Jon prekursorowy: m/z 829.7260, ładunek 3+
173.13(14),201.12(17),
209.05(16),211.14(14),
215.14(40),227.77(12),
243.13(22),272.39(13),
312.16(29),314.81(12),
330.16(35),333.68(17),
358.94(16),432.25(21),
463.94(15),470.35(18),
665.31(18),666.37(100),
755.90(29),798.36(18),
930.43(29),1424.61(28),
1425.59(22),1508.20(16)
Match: LESLADPSHIGDIDENDPHSVAR 60%
Neutral mass: 2486.156 Da
Interpreted peaks: 173.13 -> internal SL-28; 201.12 -> internal SL; 215.14 -> a2; 243.13 -> b2; 312.16 -> b3-18; 330.16 -> b3; 333.68 -> y6^2; 432.25 -> y4; 666.37 -> y6; 1424.61 -> y13

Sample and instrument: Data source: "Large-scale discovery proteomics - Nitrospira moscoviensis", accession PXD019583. The sample was sourced from Nitrospira moscoviensis. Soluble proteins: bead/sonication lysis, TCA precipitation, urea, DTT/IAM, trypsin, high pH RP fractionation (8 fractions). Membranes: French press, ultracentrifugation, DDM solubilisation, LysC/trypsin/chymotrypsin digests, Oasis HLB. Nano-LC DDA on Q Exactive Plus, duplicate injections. Conditions of this sample: run type: fraction series; strain: M-1; genome: NZ_CP011801.1; material: cells; medium: NOB mineral salts medium with nitrite; setting: membrane bioreactor, steady state; extract: soluble protein fraction, high pH reversed-phase fractionated; fraction: high pH fraction 2. Cleaved with trypsin.